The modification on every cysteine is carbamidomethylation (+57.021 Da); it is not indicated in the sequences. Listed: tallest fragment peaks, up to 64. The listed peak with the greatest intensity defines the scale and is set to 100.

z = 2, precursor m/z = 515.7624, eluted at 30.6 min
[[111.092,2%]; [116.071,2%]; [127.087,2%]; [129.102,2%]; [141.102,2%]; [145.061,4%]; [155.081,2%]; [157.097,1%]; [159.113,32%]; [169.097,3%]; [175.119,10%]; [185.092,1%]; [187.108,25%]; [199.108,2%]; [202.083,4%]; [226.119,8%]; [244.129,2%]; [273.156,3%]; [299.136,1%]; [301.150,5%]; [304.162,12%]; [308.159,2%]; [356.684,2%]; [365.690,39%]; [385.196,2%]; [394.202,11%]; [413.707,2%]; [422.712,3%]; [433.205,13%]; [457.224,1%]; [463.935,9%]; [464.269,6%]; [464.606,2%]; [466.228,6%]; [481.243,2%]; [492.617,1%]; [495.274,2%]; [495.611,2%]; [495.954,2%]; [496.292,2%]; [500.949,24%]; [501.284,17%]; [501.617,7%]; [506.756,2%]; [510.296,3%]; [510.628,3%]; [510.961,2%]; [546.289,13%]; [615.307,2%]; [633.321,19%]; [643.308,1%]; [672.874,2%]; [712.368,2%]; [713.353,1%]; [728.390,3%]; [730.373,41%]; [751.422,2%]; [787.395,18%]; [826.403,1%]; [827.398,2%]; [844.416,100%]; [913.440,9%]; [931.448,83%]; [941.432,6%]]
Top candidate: VSGGPSLEQ(+0.98)R
Reliability: near certain
PTMs: deamidation on Q9
Theoretical neutral mass: 1029.5091 Da
Precursor mass error: +1.1 ppm
Backbone bonds with an ion: 9 of 9
Protein: Eukaryotic translation initiation factor 3 subunit L (EIF3L, Q9Y262)
Residues: 144-153
Organism: Homo sapiens
Measured neutral mass: 1029.510 Da
Order taken from the database: none
Assignments: {"844.416": "y8", "931.448": "y9", "730.373": "y6", "365.690": "y6^2", "159.113": "a2", "187.108": "b2", "633.321": "y5", "787.395": "y7", "433.205": "y3", "546.289": "y4", "304.162": "y2", "394.202": "y7^2", "175.119": "y1", "913.440": "y9-H2O", "226.119": "b3-H2O", "466.228": "y9^2", "301.150": "b4", "202.083": "int(SGG)", "145.061": "int(SG)", "273.156": "a4", "169.097": "b2-H2O", "422.712": "y8^2", "155.081": "int(GP)", "356.684": "y6-H2O^2", "385.196": "y7-H2O^2", "506.756": "prec-H2O^2", "615.307": "y5-H2O", "413.707": "y8-H2O^2", "827.398": "y8-NH3", "712.368": "y6-H2O", "127.087": "int(GP-CO)", "308.159": "y5-H2O^2", "244.129": "b3", "457.224": "y9-H2O^2", "826.403": "y8-H2O", "185.092": "int(PS)", "157.097": "int(PS-CO)", "713.353": "y6-NH3", "299.136": "int(SGGP)"}

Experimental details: Taxonomy: Homo sapiens. For digestion, trypsin was used. Fragmentation by HCD.